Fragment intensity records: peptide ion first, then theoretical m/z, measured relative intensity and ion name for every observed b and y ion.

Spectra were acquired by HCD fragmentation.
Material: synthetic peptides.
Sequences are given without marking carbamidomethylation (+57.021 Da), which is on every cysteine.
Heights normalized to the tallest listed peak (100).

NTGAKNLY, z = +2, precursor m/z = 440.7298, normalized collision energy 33
182.081; 100% [y1],
216.098; 32% [b2],
273.119; 5% [b3],
295.165; 12% [y2],
304.674; 10% [y5++],
344.156; 6% [b4],
409.208; 17% [y3],
472.251; 9% [b5],
586.294; 16% [b6],
608.340; 11% [y5],
665.362; 29% [y6],
699.378; 7% [b7],
766.409; 5% [y7]

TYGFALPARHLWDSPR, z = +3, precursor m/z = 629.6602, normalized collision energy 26
265.118; 15% [b2],
322.140; 9% [b3],
359.204; 9% [y3],
469.208; 2% [b4],
474.231; 1% [y4],
540.245; 2% [b5],
614.335; 2% [b11++],
617.826; 24% [y10++],
660.310; 3% [y5],
674.368; 11% [y11++],
709.886; 25% [y12++],
783.420; 10% [y13++],
811.931; 100% [y14++],
893.463; 3% [y15++]

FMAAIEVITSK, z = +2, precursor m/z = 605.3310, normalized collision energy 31
147.113; 4% [y1],
234.145; 6% [y2],
279.116; 54% [b2],
335.193; 25% [y3],
350.153; 33% [b3],
395.239; 3% [y7++],
421.190; 10% [b4],
448.277; 20% [y4],
466.277; 2% [y9++],
534.274; 1% [b5],
547.345; 17% [y5],
676.388; 33% [y6],
789.472; 34% [y7],
860.509; 36% [y8],
931.546; 100% [y9],
1062.586; 11% [y10]

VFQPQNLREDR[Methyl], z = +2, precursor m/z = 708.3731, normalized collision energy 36
189.135; 100% [y1],
247.144; 35% [b2],
304.162; 48% [y2],
375.203; 14% [b3],
433.204; 10% [y3],
521.275; 52% [y8++],
585.305; 18% [y9++],
658.839; 23% [y10++],
983.542; 4% [b8],
1041.544; 11% [y8],
1112.585; 18% [b9],
1227.612; 65% [b10]

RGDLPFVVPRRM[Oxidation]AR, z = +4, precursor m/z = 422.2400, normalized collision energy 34
175.119; 6% [y1],
214.130; 2% [b2],
246.156; 5% [y2],
270.150; 5% [b5++],
329.157; 100% [b3],
393.219; 5% [b7++],
401.727; 5% [y6++],
415.573; 7% [y10+++],
431.923; 4% [b11+++],
442.241; 98% [b4],
442.753; 4% [b8++],
451.261; 5% [y7++],
500.795; 11% [y8++],
510.617; 1% [y13+++],
574.329; 9% [y9++],
622.856; 4% [y10++],
686.362; 12% [b6],
785.430; 4% [b7]

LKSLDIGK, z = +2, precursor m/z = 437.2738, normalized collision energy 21
147.113; 4% [y1],
204.134; 7% [y2],
242.186; 38% [b2],
317.218; 31% [y3],
329.218; 3% [b3],
380.732; 34% [y7++],
432.245; 4% [y4],
545.329; 5% [y5],
557.329; 16% [b5],
632.361; 100% [y6],
670.413; 2% [b6],
727.435; 1% [b7],
760.456; 7% [y7]